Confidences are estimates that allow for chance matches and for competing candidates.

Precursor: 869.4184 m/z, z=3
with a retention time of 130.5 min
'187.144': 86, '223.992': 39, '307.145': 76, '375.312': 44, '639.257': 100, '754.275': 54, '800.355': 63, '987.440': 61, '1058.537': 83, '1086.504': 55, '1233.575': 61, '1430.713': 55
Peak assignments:
y8 987.440
y9 +V 1086.504
y10 +F 1233.575
a2 187.144
Sequence: TIPLGGDC[Carbamidomethyl]TVYPVFVNEAAYYEK, about even

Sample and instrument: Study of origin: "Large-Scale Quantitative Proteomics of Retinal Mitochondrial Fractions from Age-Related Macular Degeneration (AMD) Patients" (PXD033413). The sample was prepared from Homo sapiens. Sample conditions: material: retinal pigment epithelium, organelle-enriched fraction; clinical group: early AMD (Minnesota Grading System stage 2). The proteins underwent trypsin digestion. Instrument | Orbitrap Fusion Lumos.